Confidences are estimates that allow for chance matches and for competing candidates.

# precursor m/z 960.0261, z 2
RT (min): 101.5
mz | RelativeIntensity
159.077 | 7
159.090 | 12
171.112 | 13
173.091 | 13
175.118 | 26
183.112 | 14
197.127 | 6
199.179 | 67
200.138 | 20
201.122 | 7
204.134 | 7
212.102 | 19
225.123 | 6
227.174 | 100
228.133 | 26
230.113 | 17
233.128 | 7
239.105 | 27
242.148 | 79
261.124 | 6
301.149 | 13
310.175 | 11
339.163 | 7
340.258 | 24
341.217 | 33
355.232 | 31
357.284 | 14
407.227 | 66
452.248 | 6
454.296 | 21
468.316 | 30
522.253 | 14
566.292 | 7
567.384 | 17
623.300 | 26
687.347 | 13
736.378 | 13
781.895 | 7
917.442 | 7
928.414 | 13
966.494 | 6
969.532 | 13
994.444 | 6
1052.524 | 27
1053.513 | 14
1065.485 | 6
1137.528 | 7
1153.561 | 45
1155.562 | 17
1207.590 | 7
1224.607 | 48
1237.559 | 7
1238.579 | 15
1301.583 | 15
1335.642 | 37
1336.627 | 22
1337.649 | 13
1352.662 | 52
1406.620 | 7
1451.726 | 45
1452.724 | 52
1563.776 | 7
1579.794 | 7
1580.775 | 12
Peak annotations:
b2 227.174
internal LQ 242.148
a2 199.179
y3 407.227
y12 1352.662
y13 M+1 1452.724
y11 1224.607
y13 1451.726
y10 1153.561
y12-NH3 1335.642
internal LQV 341.217
internal LLQ 355.232
b4 468.316
y9 1052.524
y5 623.300
internal QV 228.133
b3 340.258
internal QV-CO 200.138
internal TQ-H2O 212.102
internal TQ 230.113
b5 567.384
y4 522.253
internal AT 173.091
y6 736.378
internal QAT 301.149
y2 310.175
internal PY-CO 233.128
y14 1579.794
internal PY 261.124
Rank 1: LLLQVQATSTQITDPYK (confident, 99%)
Theoretical neutral mass: 1918.0411 Da
Precursor error: -1.8 ppm
Explained intensity: 70%
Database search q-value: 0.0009
Precursor neutral mass: 1918.038 Da

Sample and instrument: Proteolysis was carried out with trypsin. The instrument used was Q Exactive.